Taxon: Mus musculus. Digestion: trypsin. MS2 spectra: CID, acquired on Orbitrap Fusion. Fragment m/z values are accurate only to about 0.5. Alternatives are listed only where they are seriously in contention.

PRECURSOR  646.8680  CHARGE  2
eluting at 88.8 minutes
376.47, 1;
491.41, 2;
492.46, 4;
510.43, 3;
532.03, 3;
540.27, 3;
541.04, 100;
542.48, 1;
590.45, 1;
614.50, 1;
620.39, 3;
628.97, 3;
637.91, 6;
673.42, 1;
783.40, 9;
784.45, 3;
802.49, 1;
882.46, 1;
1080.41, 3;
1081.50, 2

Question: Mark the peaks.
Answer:
  491.41 y2 +DK(+229.16)
  620.39 y3 +E
  783.40 y4 +Y
  1080.41 y7 +PTV
  541.04 y7++
  510.43 b5
  673.42 b6 +Y
  802.49 b7 +E
  532.03 y7-H2O++
  637.91 precursor-H2O++
  1081.50 y7 iso1

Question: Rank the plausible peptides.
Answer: IVPTVYEDK(+229.16)
Chance of being right: 99%

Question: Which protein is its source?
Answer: Endoplasmic reticulum-Golgi intermediate compartment protein 1 (Ergic1, Q9DC16), residues 191 to 199.

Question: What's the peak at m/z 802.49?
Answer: What appears at m/z 802.49 is b7, namely the first 7 residues (IVPTVYE), charge 1+.

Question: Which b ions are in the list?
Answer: b5, b6 and b7.